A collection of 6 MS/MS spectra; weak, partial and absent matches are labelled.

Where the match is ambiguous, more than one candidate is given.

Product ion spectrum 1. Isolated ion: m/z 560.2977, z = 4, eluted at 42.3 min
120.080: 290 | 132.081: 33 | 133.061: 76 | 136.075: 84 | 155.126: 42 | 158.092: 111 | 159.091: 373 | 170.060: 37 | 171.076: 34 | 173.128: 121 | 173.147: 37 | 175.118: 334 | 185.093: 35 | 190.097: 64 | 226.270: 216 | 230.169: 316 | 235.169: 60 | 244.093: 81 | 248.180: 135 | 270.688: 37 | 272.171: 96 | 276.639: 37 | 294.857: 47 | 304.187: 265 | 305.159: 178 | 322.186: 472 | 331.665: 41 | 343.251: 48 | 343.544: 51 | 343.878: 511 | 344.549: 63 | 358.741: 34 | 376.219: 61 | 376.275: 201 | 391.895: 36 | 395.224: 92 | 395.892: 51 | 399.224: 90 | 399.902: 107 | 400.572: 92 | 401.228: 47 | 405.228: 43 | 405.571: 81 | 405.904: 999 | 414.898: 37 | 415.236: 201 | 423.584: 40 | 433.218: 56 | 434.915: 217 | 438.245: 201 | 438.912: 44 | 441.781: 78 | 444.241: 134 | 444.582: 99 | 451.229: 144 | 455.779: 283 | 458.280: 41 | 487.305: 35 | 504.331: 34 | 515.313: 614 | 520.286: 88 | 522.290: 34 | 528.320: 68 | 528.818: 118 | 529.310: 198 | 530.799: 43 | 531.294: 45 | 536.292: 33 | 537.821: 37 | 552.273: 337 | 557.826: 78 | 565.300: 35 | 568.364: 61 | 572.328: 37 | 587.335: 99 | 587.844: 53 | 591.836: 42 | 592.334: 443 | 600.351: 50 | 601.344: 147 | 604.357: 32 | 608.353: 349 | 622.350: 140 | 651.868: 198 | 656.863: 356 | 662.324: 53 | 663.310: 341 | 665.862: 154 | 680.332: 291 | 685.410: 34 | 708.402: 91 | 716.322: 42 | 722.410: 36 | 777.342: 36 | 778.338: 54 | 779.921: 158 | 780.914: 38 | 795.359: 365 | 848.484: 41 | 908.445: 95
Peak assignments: 175.118 is y1 | 322.186 is y2 | 451.229 is y3 | 552.273 is y4 | 276.639 is y4²⁺ | 680.332 is y5 | 795.359 is y6 | 908.445 is y7 | 358.741 is b2²⁺ | 455.779 is b3²⁺ | 304.187 is b3³⁺ | 529.310 is b4²⁺ | 622.350 is b5²⁺ | 415.236 is b5³⁺ | 665.862 is b6²⁺ | 444.241 is b6³⁺ | 722.410 is b7²⁺ | 779.921 is b8²⁺ | 520.286 is b8³⁺ | 158.092 is y1-NH3 | 305.159 is y2-NH3 | 433.218 is y3-H2O | 662.324 is y5-H2O | 663.310 is y5-NH3 | 331.665 is y5-H2O²⁺ | 777.342 is y6-H2O | 778.338 is y6-NH3 | 656.863 is b6-H2O²⁺ | 244.093 is internal-DQ | 120.080 is Imm-F | 159.091 is Imm-W | 230.169 is cleaved tag
Call: [TMT6plex]-K[TMT6plex]EH[Carbamidomethyl]FWSIDQTEFR
P(correct): 75%
Alternatives: anything else (25%)

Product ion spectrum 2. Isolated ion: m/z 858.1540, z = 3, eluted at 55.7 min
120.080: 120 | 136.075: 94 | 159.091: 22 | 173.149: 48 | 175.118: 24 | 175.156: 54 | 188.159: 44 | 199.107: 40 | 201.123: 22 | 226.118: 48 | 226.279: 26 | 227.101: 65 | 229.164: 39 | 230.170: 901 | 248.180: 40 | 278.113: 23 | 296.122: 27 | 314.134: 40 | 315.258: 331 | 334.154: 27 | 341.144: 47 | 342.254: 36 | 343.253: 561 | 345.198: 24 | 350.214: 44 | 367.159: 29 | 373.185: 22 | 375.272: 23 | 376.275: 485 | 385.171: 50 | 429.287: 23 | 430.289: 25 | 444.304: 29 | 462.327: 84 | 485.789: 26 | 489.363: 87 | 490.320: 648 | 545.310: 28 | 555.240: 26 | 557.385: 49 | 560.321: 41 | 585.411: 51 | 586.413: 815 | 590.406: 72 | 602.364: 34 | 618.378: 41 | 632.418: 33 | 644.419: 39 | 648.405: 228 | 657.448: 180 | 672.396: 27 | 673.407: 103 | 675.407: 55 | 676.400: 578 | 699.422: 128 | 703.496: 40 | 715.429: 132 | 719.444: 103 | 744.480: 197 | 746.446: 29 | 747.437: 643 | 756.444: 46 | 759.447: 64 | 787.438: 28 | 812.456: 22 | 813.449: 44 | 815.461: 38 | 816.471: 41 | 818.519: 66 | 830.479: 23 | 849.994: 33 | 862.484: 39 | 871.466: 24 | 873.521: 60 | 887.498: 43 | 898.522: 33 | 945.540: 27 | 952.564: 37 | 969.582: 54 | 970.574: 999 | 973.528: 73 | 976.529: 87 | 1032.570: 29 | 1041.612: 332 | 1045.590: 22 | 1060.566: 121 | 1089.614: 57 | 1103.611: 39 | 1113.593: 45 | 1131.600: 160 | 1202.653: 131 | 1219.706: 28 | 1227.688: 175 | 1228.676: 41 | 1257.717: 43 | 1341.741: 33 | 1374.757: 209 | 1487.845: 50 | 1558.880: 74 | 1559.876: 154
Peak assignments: 376.275 is y1 | 489.363 is y2 | 590.406 is y3 | 703.496 is y4 | 818.519 is y5 | 1257.717 is y9 | 444.304 is b2 | 557.385 is b3 | 644.419 is b4 | 759.447 is b5 | 887.498 is b6 | 1202.653 is b9 | 230.170 is cleaved tag
Call: [TMT6plex]-TILSN[Deamidated]QTVDIPENVDITLK[TMT6plex]
P(correct): 90%

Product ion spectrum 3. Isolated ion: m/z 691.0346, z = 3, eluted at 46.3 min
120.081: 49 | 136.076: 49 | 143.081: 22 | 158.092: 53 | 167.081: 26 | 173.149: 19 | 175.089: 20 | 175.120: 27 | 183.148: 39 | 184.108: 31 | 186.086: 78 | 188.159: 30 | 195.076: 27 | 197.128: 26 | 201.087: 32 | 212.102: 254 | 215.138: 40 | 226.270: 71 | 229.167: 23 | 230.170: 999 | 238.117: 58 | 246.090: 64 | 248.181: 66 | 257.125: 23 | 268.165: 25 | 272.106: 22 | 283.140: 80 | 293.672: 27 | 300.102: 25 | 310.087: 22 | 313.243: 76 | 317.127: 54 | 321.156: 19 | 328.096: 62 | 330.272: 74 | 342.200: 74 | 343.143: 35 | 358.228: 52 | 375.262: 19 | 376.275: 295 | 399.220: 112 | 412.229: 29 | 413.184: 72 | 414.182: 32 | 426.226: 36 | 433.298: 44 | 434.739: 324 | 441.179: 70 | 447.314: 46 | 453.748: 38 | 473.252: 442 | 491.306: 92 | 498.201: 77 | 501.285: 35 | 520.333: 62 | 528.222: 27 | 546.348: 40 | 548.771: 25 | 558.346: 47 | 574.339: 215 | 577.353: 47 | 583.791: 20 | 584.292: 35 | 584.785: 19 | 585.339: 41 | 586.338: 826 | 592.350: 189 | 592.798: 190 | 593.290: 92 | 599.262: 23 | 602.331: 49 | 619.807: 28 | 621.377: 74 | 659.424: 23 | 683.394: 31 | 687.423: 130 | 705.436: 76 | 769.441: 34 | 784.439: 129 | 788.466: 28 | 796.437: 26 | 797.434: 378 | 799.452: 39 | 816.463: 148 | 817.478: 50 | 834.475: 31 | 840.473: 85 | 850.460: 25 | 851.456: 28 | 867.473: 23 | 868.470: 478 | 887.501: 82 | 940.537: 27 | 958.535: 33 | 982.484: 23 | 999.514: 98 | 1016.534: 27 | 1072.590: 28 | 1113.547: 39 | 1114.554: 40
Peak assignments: no ion series assigned
Call: none found

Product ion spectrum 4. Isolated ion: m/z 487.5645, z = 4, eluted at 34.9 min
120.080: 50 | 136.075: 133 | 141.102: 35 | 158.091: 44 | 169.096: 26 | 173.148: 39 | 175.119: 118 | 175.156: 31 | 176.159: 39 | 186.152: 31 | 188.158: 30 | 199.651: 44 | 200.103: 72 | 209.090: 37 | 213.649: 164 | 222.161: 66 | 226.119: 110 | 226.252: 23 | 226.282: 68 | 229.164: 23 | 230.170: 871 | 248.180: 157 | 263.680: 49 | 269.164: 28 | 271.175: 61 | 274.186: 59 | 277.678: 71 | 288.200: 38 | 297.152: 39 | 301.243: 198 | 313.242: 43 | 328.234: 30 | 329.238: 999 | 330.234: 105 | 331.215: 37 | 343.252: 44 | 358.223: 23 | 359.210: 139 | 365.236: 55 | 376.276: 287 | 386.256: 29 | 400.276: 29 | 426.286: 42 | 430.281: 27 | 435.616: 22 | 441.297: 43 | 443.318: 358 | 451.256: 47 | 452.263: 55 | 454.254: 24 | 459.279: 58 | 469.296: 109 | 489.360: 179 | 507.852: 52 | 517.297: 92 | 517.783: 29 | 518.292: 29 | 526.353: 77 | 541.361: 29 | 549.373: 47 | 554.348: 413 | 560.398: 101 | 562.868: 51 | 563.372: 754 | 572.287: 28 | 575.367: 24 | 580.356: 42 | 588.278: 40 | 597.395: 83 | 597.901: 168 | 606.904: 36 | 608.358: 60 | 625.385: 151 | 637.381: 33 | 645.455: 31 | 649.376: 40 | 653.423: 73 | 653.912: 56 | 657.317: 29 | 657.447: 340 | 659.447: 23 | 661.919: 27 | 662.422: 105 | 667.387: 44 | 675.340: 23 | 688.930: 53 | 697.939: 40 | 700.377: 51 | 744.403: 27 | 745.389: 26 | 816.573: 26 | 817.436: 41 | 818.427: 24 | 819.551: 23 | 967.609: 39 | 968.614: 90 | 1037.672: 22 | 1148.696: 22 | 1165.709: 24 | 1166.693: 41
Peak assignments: 376.276 is y1 | 489.360 is y2 | 560.398 is y3 | 657.447 is y4 | 507.852 is y5²⁺ | 549.373 is y6²⁺ | 597.901 is y7²⁺ | 661.919 is y8²⁺ | 329.238 is b1 | 426.286 is b2 | 554.348 is b3 | 625.385 is b4 | 653.423 is y8-NH3²⁺ | 688.930 is y9-NH3²⁺ | 608.358 is b4-NH3 | 637.381 is b8-NH3²⁺ | 301.243 is a1 | 526.353 is a3 | 597.395 is a4 | 297.152 is internal-PQA | 230.170 is cleaved tag
Call: [TMT6plex]-VPQAQPT[Dehydrated]K[TMT6plex]PALK[TMT6plex]
P(correct): 90%

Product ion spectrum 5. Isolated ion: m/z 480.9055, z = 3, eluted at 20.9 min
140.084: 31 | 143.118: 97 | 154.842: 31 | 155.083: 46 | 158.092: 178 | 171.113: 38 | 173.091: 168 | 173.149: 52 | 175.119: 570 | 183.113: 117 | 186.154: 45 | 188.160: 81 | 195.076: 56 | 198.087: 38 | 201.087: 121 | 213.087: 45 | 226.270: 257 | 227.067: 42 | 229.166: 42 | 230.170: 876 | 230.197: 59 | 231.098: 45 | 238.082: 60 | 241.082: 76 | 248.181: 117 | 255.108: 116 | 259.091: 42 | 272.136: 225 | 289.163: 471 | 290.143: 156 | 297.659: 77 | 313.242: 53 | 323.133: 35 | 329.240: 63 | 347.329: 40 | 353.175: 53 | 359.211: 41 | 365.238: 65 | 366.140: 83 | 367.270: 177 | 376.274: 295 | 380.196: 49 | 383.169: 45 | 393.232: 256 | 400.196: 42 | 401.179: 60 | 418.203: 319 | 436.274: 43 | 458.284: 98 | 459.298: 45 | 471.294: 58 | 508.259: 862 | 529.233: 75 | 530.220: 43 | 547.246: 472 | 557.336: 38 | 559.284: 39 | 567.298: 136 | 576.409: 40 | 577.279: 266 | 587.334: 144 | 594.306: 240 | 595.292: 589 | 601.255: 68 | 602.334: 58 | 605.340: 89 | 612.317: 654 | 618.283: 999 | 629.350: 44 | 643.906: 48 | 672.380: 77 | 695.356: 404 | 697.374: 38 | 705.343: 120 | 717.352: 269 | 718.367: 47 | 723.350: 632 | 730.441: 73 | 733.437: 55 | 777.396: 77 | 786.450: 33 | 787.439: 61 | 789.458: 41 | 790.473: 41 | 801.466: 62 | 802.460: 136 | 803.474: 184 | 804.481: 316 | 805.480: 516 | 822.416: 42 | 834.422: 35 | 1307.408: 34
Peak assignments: 175.119 is y1 | 289.163 is y2 | 418.203 is y3 | 547.246 is y4 | 618.283 is y5 | 717.352 is y6 | 393.232 is b1 | 508.259 is b2 | 595.292 is b3 | 723.350 is b4 | 822.416 is b5 | 158.092 is y1-NH3 | 272.136 is y2-NH3 | 400.196 is y3-H2O | 401.179 is y3-NH3 | 529.233 is y4-H2O | 530.220 is y4-NH3 | 601.255 is y5-NH3 | 577.279 is b3-H2O | 705.343 is b4-H2O | 365.238 is a1 | 567.298 is a3 | 695.356 is a4 | 143.118 is internal-VA-CO | 171.113 is internal-VA | 173.091 is internal-AE-CO | 201.087 is internal-AE | 231.098 is internal-EE-CO | 241.082 is internal-EE-H2O | 259.091 is internal-EE | 230.170 is cleaved tag
Call: [TMT6plex]-YDSQVAEENR picked at isotope +1
P(correct): 99%

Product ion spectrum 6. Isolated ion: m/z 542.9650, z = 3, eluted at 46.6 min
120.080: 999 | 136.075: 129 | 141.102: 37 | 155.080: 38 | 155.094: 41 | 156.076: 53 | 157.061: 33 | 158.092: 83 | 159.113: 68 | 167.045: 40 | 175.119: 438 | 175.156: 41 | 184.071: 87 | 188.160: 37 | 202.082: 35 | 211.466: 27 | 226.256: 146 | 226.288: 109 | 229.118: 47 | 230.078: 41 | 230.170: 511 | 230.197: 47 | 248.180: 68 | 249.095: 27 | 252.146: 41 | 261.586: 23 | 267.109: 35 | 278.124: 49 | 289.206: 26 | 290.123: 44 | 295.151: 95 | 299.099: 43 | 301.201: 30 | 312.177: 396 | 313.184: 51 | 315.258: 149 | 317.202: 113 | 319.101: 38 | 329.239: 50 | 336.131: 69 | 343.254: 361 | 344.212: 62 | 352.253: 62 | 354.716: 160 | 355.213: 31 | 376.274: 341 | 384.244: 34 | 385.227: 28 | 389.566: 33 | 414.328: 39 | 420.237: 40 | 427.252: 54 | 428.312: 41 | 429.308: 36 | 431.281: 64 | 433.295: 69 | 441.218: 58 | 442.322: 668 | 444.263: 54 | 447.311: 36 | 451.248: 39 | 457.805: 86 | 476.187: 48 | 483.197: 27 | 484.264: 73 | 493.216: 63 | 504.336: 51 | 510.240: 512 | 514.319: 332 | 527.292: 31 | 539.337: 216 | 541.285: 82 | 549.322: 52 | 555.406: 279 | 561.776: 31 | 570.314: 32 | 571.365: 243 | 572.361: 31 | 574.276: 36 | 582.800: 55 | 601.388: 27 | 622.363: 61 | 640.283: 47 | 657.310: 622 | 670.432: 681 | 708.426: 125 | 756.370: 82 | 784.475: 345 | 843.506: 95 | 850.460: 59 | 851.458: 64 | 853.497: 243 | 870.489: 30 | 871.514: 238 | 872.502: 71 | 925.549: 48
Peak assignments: 175.119 is y1 | 312.177 is y2 | 441.218 is y3 | 510.240 is y4 | 657.310 is y5 | 756.370 is y6 | 343.254 is b1 | 442.322 is b2 | 555.406 is b3 | 670.432 is b4 | 784.475 is b5 | 871.514 is b6 | 158.092 is y1-NH3 | 295.151 is y2-NH3 | 493.216 is y4-NH3 | 640.283 is y5-NH3 | 853.497 is b6-H2O | 315.258 is a1 | 414.328 is a2 | 184.071 is internal-NS-H2O | 202.082 is internal-NS | 229.118 is internal-LD | 230.078 is internal-DN | 267.109 is internal-EH | 336.131 is internal-S[Dehydrated]EH | 483.197 is internal-FS[Dehydrated]EH | 120.080 is Imm-F | 230.170 is cleaved tag
Call: [TMT6plex]-IVLDNSVFS[Dehydrated]EHR
P(correct): 90%

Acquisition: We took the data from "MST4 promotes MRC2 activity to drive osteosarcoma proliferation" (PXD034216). This one is from Homo sapiens. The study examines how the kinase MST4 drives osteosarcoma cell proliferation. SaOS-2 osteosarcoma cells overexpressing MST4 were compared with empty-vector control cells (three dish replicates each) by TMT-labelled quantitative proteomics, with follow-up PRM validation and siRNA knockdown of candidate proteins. Sample conditions: strain: SaOS-2; material: osteosarcoma cells; tmt mix: MST4 overexpression and empty vector control, three replicates each. The protein sample was treated with trypsin for digestion. Measured on Orbitrap Fusion (HCD).